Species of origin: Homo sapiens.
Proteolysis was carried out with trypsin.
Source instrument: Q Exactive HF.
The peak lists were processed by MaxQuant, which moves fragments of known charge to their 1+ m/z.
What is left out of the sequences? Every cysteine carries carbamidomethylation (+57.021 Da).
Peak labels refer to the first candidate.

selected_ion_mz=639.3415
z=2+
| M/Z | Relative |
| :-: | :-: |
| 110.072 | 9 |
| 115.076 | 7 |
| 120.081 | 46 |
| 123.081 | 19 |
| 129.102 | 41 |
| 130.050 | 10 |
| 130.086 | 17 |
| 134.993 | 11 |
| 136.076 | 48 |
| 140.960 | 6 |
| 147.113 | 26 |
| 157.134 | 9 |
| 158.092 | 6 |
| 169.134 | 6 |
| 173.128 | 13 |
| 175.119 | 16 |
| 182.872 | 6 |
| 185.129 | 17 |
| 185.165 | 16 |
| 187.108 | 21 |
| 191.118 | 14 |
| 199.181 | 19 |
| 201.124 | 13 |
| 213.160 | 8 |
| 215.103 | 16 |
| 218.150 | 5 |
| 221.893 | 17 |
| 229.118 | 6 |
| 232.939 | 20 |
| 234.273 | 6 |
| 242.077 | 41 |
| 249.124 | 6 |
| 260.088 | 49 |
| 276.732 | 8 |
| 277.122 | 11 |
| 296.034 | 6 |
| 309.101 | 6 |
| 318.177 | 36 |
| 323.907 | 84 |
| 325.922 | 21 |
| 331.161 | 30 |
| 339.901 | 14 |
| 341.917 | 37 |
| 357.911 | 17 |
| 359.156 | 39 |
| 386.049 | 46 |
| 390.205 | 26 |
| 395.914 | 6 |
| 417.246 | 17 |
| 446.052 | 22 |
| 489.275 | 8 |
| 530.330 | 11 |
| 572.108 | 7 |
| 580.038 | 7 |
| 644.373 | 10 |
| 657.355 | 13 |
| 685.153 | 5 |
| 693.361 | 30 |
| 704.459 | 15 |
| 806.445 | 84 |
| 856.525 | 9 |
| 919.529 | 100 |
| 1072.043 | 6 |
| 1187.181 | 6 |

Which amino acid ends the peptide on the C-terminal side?
Lysine (K)

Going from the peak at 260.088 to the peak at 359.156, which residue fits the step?
The peaks are 99.068 apart, matching valine (V) with residue mass 99.068.

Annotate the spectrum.
ion	m/z
y1	147.113
y3	318.177
y4	417.246
y5	530.330
y6	693.361
y7	806.445
y8	919.529
b3	260.088
b4	359.156
y1-H2O	129.102
y1-NH3	130.086
b3-H2O	242.077
a4	331.161
internal-IIM(diox)	390.205
internal-VIIM(diox)	489.275

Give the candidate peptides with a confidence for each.
GSDVIIM(diox)LVGNK (90%)

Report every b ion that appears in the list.
b3 and b4.